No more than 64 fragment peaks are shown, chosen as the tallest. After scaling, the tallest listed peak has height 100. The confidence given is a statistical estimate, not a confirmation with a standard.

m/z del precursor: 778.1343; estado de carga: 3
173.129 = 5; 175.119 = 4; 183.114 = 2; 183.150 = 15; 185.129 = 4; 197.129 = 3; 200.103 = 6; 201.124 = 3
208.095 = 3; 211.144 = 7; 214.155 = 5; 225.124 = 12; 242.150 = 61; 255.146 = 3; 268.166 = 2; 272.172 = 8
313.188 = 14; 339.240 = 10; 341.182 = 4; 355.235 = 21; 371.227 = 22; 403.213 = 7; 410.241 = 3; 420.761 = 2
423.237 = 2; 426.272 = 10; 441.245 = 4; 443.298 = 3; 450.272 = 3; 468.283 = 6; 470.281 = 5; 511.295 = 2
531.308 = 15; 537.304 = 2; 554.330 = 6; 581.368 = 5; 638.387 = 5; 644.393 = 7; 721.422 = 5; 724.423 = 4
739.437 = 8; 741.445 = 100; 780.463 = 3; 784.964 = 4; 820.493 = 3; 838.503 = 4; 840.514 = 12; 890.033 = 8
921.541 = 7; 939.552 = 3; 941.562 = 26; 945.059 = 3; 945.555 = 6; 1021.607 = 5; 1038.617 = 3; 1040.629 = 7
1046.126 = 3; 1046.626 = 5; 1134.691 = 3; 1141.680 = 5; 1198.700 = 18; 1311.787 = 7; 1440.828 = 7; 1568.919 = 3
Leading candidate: IQLAQPIKELGTVTVPIKMPR [99%]
PTMs: none; Elemental formula: C106H186N28O28S; Precursor error: +4.2 ppm; Backbone bonds with an ion: 18 of 20; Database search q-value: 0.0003; From protein: Large ribosomal subunit protein bL9 (rplI, A0A0K2G6G8); Residues: 114-134; Protein's organism: Nitrospira moscoviensis
Fragment matches: y1 = 175.119 | y2 = 272.172 | y3 = 403.213 | y4 = 531.308 | y5 = 644.393 | y6 = 741.445 | y6++ = 371.227 | y7 = 840.514 | y7++ = 420.761 | y8 = 941.562 | y9 = 1040.629 | y10 = 1141.680 | y11 = 1198.700 | y12 = 1311.787 | y13 = 1440.828 | y14 = 1568.919 | y14++ = 784.964 | y16++ = 890.033 | y19++ = 1046.126 | b2 = 242.150 | b3 = 355.235 | b4 = 426.272 | b5 = 554.330 | b9 = 1021.607 | b10 = 1134.691 | y2-NH3 = 255.146 | y6-NH3 = 724.423 | y17-H2O++ = 945.059 | y17-NH3++ = 945.555 | b2-NH3 = 225.124 | b5-NH3 = 537.304 | a2 = 214.155 | internal TV-CO = 173.129 | internal TV-H2O = 183.114 | internal PI-CO = 183.150 | internal LA = 185.129 | internal VP = 197.129 | internal AQ = 200.103 | internal TV = 201.124 | internal PI = 211.144 | internal QLA = 313.188 | internal PIK = 339.240 | internal LAQP = 410.241 | internal QLAQ = 441.245 | internal PIKE = 468.283 | internal PIKM = 470.281 | internal PIKEL = 581.368 | internal PIKELG = 638.387 | y19++ isotope = 1046.626

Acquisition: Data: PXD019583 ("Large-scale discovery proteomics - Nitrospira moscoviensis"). Species of origin: Nitrospira moscoviensis. Experimental condition: strain: M-1; genome: NZ_CP011801.1; material: cells; medium: NOB mineral salts medium with nitrite; setting: membrane bioreactor, steady state; extract: membrane protein fraction (DDM solubilised). Protein digestion was performed with trypsin. Mass spectrometer: Q Exactive.